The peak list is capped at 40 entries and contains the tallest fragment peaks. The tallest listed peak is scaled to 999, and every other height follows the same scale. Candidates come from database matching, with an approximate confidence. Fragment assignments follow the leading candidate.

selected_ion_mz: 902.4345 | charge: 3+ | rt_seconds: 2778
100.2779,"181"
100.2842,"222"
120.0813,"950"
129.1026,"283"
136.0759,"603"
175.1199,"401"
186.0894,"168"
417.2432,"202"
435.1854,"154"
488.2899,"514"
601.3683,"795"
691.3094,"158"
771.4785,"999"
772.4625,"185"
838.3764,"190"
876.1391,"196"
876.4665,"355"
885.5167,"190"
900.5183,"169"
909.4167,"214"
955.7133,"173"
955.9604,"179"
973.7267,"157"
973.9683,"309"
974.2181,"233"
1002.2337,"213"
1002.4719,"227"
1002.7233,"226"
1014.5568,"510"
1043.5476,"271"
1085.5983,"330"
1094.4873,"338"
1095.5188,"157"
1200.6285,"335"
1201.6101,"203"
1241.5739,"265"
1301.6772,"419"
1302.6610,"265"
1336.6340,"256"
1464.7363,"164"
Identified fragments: y1 = 175.1199 | y3 = 417.2432 | y4 = 488.2899 | y5 = 601.3683 | y7 = 771.4785 | y8 = 900.5183 | y9 = 1014.5568 | y10 = 1085.5983 | y11 = 1200.6285 | y12 = 1301.6772 | y13 = 1464.7363 | b4 = 435.1854 | b7 = 691.3094 | b8 = 838.3764 | b9 = 909.4167 | b11 = 1094.4873 | b12 = 1241.5739 | int(GQ) = 186.0894 | immonium F = 120.0813 | immonium Y = 136.0759
Top candidate: FTGEAGQFAGQFYTDANEGIIAELR, probability 0.99
Modified residues: none
Formula: C121H177N31O40
Mass error: +1.8 ppm
Cleavages seen: 16 of 24
Protein match: Isoleucine--tRNA ligase (ileS, A0A1M6CHS0)
Order not fixed by the main ion series: F1-E4, A5-Q7, G10-Q11, G19-I20, E23-L24

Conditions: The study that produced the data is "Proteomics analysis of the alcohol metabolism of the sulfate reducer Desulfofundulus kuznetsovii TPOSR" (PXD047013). The sample was prepared from Desulfofundulus sp. TPOSR. Sample details: strain: TPOSR (DSM 110707); genome: GCF_011393055.1; material: cells; treatment: lactate (20 mM) as electron donor; time: mid-exponential phase. The peptides come from proteins digested with trypsin. The instrument was Orbitrap Exploris 480, and the fragmentation method was HCD.